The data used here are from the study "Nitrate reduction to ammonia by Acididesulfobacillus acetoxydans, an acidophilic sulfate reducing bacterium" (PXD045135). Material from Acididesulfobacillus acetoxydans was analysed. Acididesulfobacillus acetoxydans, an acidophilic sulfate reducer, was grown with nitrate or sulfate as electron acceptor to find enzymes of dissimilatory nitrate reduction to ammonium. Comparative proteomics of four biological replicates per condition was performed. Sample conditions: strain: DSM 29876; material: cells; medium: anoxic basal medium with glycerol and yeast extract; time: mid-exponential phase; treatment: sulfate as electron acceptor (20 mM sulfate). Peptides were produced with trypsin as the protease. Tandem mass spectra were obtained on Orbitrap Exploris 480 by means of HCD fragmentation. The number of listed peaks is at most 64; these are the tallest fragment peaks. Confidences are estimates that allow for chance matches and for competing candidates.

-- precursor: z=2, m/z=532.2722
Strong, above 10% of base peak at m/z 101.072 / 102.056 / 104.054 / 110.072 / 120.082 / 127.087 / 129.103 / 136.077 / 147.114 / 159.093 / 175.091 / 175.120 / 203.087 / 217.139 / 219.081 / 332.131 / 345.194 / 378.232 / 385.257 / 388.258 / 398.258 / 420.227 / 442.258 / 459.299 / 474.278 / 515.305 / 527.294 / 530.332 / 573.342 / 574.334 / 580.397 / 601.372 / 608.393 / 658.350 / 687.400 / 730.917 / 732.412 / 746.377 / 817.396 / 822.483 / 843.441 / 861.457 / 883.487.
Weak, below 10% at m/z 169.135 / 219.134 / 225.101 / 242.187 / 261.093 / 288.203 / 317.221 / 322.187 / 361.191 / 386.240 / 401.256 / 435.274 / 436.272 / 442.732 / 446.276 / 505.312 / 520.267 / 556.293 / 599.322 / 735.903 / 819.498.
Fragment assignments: 102.056 is imm E, 104.054 is imm M, 129.103 is y1-H2O+, 147.114 is y1+, 175.091 is a2+, 203.087 is b2+, 242.187 is y2-H2O+, 317.221 is y3+, 332.131 is b3+, 388.258 is y4+, 459.299 is y5+, 530.332 is y6+, 601.372 is y7+, 732.412 is y8+, 843.441 is y9-H2O+, 861.457 is y9+
Assignment: AMEMAAAAGLK, very strong
Cleavages seen: 8 of 10
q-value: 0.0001
Protein: L-serine deaminase (DEACI_0847, A0A8S0WQN3)
Position in protein: 81-91